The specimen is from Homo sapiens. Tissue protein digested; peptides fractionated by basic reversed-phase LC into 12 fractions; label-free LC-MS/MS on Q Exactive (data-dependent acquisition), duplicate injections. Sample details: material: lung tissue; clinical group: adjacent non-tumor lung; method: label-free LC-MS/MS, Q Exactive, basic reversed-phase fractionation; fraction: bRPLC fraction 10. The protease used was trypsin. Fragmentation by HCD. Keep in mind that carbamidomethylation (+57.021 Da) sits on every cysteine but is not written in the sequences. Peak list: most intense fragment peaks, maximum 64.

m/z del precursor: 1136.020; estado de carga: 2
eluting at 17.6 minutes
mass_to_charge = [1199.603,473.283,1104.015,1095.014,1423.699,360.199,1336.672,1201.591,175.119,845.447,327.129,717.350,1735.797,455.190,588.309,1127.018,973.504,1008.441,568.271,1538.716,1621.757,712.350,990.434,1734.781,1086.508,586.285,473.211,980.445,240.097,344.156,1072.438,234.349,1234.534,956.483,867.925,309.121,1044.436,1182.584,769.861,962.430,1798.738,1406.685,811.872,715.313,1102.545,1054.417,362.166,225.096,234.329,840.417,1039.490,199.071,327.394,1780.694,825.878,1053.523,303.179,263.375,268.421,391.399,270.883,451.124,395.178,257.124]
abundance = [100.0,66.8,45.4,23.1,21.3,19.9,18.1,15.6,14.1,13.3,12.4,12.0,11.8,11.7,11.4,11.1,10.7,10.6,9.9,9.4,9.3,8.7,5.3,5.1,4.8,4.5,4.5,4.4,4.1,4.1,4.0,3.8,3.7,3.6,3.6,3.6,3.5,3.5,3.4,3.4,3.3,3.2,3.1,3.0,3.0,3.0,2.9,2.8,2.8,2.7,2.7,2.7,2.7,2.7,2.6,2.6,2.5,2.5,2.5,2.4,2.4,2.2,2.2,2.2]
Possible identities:
* ESQQLM[+15.9949]DSHPEQKEDIGQR | 0.99
Chemical formula: C91H147N29O37S | Calculated monoisotopic mass: 2270.0233 Da | Bond coverage: 14 of 18 | Protein: Spectrin beta chain, erythrocytic (SPTB, P11277) | Location: 1017-1035 | Neutral mass: 2270.025 Da | Order not fixed by the main ion series: E1-L5
Annotated peaks: 175.119 y_1; 199.071 b_2-H2O; 225.096 int(SH); 257.124 int(QQ); 303.179 y_2; 327.129 b_3-H2O; 344.156 int(SQQ); 360.199 y_3; 455.190 b_4-H2O; 473.283 y_4; 568.271 b_5-H2O; 586.285 b_5; 588.309 y_5; 712.350 y_12 2+; 715.313 b_6-H2O; 717.350 y_6; 769.861 y_13 2+; 845.447 y_7; 956.483 y_8-NH3; 973.504 y_8; 1008.441 b_9-CH4SO; 1044.436 a_9; 1054.417 b_9-H2O; 1072.438 b_9; 1102.545 y_9; 1104.015 parent-CH4SO 2+; 1127.018 parent-H2O 2+; 1182.584 y_10-NH3; 1199.603 y_10; 1234.534 b_11-CH4SO; 1336.672 y_11; 1423.699 y_12; 1538.716 y_13; 1621.757 y_14-CH4SO; 1798.738 b_15